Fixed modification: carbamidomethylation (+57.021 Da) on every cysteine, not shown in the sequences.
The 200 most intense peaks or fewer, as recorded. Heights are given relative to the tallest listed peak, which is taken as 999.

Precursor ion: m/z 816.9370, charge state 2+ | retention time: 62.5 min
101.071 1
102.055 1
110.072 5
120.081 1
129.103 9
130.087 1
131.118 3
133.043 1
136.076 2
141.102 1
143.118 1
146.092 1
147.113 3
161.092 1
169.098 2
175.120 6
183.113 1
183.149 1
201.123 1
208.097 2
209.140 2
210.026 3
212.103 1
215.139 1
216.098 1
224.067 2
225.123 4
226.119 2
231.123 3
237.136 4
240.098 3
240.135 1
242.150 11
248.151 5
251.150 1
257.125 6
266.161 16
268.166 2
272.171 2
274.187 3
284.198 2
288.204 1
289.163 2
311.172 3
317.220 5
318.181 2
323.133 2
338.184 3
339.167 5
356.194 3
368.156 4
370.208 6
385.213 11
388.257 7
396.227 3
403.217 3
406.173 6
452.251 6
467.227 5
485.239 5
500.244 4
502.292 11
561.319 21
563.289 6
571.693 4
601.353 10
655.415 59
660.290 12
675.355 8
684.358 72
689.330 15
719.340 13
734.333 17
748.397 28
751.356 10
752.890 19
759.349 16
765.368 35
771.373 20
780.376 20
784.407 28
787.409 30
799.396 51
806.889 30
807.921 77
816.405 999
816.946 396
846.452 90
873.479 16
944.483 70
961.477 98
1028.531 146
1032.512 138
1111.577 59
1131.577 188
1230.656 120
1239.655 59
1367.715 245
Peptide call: HKHVVAN[+0.9840]GLDTVWR
ID confidence: confident, 99%
Monoisotopic mass: 1631.8532 Da
Precursor mass error: +3.8 ppm
Bond coverage: 9 of 13
From protein: 40S ribosomal protein S18, putative (BN1205_065930, B9PMB3)
Position in protein: 97-110
Organism: Toxoplasma gondii
Observed mass: 1631.859 Da
Identified fragments: 110.072 [Imm-H] | 175.120 [y1] | 183.113 [int TV-H2O] | 201.123 [int TV] | 209.140 [int HV-CO] | 237.136 [int HV] | 248.151 [b2-H2O] | 266.161 [b2] | 385.213 [b3-H2O] | 403.217 [b3] | 502.292 [b4] | 561.319 [y4] | 601.353 [b5] | 675.355 [y12-H2O++] | 684.358 [y12++] | 748.397 [y13++] | 787.409 [b7] | 807.921 [p-H2O++] | 846.452 [y7] | 961.477 [y8] | 1032.512 [y9] | 1131.577 [y10] | 1230.656 [y11] | 1367.715 [y12]

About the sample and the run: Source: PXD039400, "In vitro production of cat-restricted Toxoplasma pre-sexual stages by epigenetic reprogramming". The study's record names Homo sapiens and Toxoplasma gondii RH. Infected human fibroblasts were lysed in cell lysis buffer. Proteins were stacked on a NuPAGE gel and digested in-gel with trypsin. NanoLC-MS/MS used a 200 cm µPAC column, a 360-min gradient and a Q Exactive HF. The sample: strain: RH AP2XII-1 mAID / AP2XI-2 mAID; material: infected human foreskin fibroblast cells; genotype: AP2XII-1 and AP2XI-2 conditional double knockdown (auxin-inducible degron); treatment: indole-3-acetic acid (AP2 depletion); time: 48 h; medium: DMEM with 10% fetal bovine serum. Protein cleavage by trypsin. Instrument | Q Exactive HF.